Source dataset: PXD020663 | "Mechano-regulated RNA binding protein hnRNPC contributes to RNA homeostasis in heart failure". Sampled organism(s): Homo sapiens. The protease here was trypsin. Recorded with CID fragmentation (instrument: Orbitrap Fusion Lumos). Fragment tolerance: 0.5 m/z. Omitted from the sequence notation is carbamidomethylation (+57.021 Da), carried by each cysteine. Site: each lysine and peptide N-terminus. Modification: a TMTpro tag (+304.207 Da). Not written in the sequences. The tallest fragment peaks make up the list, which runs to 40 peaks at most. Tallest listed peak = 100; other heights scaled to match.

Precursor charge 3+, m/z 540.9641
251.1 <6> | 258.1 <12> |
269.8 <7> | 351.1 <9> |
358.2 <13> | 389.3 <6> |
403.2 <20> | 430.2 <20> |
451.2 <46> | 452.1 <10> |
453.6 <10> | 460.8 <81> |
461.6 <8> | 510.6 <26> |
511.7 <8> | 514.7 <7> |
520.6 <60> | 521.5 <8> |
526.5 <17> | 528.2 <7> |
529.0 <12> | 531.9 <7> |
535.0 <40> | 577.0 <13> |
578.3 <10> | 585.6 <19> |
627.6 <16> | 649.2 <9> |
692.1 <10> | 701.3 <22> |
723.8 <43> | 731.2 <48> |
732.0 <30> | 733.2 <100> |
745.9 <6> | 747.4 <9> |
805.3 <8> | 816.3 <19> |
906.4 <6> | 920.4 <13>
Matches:
  LCAQEAEALRR: high
Modifications: only the fixed ones
Formula: C61[13C]7H118N20[15N]2O21S
Calculated monoisotopic mass: 1619.8738 Da
Bond coverage: 6 of 10
Source protein: Synemin (SYNM, O15061)
Residues: 229-239
Species: Homo sapiens
Neutral mass: 1619.870 Da
Residues whose order the peaks leave open: L1-C2, A6-E7, A8-R10
Ions assigned:
723.8: b10++
535.0: precursor-H2O+++
358.2: y6++
258.1: y4++
453.6: b5++
578.3: b2
649.2: b3
389.3: b4++
906.4: b5